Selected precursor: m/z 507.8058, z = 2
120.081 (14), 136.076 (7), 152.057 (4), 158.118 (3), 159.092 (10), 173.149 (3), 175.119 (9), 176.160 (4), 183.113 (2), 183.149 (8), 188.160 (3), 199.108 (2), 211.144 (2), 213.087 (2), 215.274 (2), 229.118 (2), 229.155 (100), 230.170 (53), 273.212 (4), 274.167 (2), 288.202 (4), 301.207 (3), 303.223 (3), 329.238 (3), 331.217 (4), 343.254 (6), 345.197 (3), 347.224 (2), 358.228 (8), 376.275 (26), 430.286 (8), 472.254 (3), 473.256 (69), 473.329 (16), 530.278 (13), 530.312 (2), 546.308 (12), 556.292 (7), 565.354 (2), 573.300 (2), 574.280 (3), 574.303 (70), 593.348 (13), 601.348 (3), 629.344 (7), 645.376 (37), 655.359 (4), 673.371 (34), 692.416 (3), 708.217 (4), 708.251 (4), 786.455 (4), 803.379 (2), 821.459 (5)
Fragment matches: 229.155 [y2], 301.207 [b1], 358.228 [b2], 473.256 [b3], 574.303 [b4], 673.371 [b5], 786.455 [b6], 211.144 [y2-H2O], 556.292 [b4-H2O], 655.359 [b5-H2O], 273.212 [a1], 546.308 [a4], 645.376 [a5], 230.170 [tag ion]
Likeliest peptide: [+229.1629]-AGDTVIPL
How sure: 0.98
Modifications: a TMT 6/10/11-plex tag on the N-terminus; Elemental formula: C43[13C]4H80N9[15N]O14; Calculated monoisotopic mass: 1013.5960 Da; Mass error: +1.0 ppm; Bond coverage: 6 of 7; Organism: Mus musculus; Measured neutral mass: 1013.597 Da

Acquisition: In terms of species, the sample is from Mus musculus. Recorded for this sample: material: liver. Digestion protease: trypsin. Instrument of acquisition: Q Exactive HF.